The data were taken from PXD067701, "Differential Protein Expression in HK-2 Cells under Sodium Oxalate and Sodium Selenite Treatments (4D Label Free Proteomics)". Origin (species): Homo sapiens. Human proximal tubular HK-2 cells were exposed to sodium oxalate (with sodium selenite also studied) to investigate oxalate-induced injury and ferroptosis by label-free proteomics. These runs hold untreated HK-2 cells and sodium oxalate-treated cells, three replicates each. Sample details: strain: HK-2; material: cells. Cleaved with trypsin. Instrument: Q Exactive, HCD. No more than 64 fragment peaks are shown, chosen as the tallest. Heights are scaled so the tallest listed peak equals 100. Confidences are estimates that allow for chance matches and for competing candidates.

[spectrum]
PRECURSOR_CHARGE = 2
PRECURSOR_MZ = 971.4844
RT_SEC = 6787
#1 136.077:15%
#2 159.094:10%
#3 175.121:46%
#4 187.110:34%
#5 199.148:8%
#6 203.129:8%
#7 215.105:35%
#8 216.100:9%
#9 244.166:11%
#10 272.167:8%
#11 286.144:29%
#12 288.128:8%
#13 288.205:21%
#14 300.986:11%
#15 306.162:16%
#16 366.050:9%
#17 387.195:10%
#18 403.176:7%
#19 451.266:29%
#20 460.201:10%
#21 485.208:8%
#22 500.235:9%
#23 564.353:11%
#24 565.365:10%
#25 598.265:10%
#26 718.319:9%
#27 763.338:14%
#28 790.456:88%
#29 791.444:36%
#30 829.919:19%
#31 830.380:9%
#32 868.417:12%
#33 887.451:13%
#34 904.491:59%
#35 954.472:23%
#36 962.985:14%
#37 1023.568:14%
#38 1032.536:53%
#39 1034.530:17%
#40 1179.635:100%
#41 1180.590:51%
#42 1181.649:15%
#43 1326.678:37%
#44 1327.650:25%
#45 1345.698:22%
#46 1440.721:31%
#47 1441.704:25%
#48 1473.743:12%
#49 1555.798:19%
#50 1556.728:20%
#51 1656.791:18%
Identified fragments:
  175.121 y1 +R
  288.205 y2 +I
  451.266 y3 +Y
  564.353 y4 +L
  790.456 y6 +PE
  904.491 y7 +N
  1032.536 y8 +Q
  1179.635 y9 +F
  1326.678 y10 +F
  1440.721 y11 +N
  1656.791 y13 +TD
  215.105 b2 +DV
  286.144 b3 +A
  387.195 b4 +T
  763.338 b7 +DNF
  887.451 y7-NH3
  187.110 a2
  136.077 imm Y
Possible identities:
- DVATDNFFQNPELYIR | high, 99%
Modified residues: none
Chemical formula: C88H128N22O28
Mass error: +14.1 ppm
Matched intensity: 57%
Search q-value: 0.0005
Protein: DCN1-like protein 1 (DCUN1D1, Q96GG9)
Position in protein: 38-53
Organism: Homo sapiens
Observed mass: 1940.954 Da